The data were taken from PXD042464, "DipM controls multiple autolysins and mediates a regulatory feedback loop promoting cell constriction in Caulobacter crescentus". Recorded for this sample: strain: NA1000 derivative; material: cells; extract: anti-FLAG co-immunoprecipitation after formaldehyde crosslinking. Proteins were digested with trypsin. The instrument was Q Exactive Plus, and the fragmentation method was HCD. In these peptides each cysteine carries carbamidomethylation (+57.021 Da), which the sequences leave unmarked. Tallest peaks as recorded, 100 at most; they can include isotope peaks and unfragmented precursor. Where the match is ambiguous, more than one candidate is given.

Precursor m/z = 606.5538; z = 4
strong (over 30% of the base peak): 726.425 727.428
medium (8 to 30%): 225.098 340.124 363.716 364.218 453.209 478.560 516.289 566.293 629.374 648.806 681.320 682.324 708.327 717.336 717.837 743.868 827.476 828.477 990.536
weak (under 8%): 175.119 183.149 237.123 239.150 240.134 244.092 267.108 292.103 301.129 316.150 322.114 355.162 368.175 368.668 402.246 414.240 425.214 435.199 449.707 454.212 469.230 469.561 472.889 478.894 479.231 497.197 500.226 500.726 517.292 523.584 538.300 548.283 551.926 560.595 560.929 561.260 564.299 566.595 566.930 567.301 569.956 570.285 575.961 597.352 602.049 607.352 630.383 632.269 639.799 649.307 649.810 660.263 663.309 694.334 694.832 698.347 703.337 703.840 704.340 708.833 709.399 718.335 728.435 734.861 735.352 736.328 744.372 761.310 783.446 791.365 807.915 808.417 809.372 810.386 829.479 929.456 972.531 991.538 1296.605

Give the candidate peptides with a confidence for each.
HSDIIDQKTEEHYTPLNNIR (almost certain, 99%)

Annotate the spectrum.
175.119,y1
225.098,b2
244.092,DQ internal
267.108,EH internal
301.129,HY internal
316.150,SDI internal
322.114,b3-H2O
340.124,b3
363.716,y6 2+
364.218,y6 2+ 13C
402.246,y3
414.240,y7 2+
425.214,a4
435.199,b4-H2O
453.209,b4
454.212,b4 13C
478.560,b12 3+
478.894,b12 3+ 13C
479.231,b12 3+ 13C2
497.197,TEEH internal
516.289,y4
517.292,y4 13C
538.300,a5
548.283,b5-H2O
564.299,y9 2+
566.293,b5
566.595,b14 3+
566.930,b14 3+ 13C
567.301,b5 13C
602.049,precursor-H2O 4+
629.374,y5
630.383,y5 13C
639.799,b11-H2O 2+
648.806,b11 2+
649.307,b11 2+ 13C
649.810,b11 2+ 13C2
663.309,b6-H2O
681.320,b6
682.324,b6 13C
708.327,b12-H2O 2+
708.833,b12-H2O 2+ 13C
709.399,y6-NH3
717.336,b12 2+
717.837,b12 2+ 13C
718.335,b12 2+ 13C2
726.425,y6
727.428,y6 13C
728.435,y6 13C2
734.861,y12-H2O 2+
735.352,y12-NH3 2+
743.868,y12 2+
744.372,y12 2+ 13C
791.365,b7-H2O
807.915,y13 2+
808.417,y13 2+ 13C
809.372,b7
827.476,y7
828.477,y7 13C
829.479,y7 13C2
929.456,y15 2+
972.531,y8-H2O
990.536,y8
991.538,y8 13C
1296.605,b11

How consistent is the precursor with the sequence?
The error is -0.7 ppm relative to the theoretical m/z of 606.5542.

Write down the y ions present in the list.
y1, y3, y4, y5, y6, y7, y8, y9, y12, y13 and y15.